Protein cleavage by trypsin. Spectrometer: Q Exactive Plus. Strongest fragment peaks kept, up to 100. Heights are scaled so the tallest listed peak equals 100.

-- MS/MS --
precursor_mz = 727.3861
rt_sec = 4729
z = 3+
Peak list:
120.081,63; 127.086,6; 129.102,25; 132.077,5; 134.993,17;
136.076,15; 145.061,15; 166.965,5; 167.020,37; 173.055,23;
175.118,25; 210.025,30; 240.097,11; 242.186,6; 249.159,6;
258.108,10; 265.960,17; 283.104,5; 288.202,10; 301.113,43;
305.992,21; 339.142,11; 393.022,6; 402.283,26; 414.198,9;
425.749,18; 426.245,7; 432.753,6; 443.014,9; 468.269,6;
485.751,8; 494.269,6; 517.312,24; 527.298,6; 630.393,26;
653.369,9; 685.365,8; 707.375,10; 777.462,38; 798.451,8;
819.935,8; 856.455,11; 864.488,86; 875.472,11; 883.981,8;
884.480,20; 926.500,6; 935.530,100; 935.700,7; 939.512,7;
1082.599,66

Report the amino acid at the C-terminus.
Arginine, R.

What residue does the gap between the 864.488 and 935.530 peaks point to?
The two peaks differ by 71.042; this matches alanine (A), residue mass 71.037.

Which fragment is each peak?
y1+ +R = 175.118 | y3+ +KV = 402.283 | y4+ +D = 517.312 | y5+ +I = 630.393 | y6+ +F = 777.462 | y7+ +S = 864.488 | y7++ = 432.753 | y8+ +A = 935.530 | y8++ = 468.269 | y9+ +F = 1082.599 | y14++ = 819.935 | y15++ +K = 883.981 | b1+ +[Carbamyl]-E = 173.055 | b2+ +Q = 301.113 | b3+ +I = 414.198 | b7+ = 856.455 | b8++ +N = 485.751 | y15-NH3++ = 875.472 | b2-H2O+ = 283.104 | a1+ = 145.061 | int(IK) = 242.186 | F immonium = 120.081

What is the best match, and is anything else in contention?
[Carbamyl]-EQIKSLNNQFASFIDKVR (90%)

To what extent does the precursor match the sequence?
-1.0 ppm, based on a calculated m/z of 727.3868.

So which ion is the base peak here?
The peak at m/z 935.530 is y8+: the last 8 residues (ASFIDKVR), charge 1+.